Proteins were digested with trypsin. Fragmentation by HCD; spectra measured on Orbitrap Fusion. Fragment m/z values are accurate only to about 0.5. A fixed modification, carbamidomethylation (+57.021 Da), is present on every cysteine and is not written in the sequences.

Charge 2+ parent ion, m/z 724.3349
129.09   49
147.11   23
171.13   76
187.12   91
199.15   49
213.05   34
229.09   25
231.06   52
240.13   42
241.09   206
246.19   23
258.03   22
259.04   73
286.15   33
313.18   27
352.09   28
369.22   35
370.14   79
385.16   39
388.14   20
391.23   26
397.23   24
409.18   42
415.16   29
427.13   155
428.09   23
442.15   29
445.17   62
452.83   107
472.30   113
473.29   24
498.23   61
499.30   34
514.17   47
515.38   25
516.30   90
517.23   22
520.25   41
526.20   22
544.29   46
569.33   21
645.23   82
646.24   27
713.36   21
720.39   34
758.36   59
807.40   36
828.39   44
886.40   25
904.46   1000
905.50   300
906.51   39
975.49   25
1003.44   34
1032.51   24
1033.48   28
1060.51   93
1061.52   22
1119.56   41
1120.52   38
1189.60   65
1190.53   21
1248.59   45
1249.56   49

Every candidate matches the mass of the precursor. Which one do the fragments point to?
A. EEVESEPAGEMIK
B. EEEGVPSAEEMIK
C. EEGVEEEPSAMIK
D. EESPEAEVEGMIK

Candidate B. b and y ions that find a matching peak: 5 for A, 14 for B, 12 for C and 4 for D.

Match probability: 0.99
Ions assigned:
y1-H2O+ 129.09
y1+ 147.11
a2+ 231.06
b2-H2O+ 241.09
b2+ 259.04
b3-H2O+ 370.14
b3+ 388.14
y3+ 391.23
b4-H2O+ 427.13
b4-H2O+ isotope 428.09
b4+ 445.17
y8++ 452.83
a5+ 516.30
y4+ 520.25
b5-H2O+ 526.20
b5+ 544.29
y6+ 720.39
y7+ 807.40
y8-H2O+ 886.40
y8+ 904.46
y8+ isotope 905.50
y9+ 1003.44
y10+ 1060.51
y10+ isotope 1061.52
y11+ 1189.60
y11+ isotope 1190.53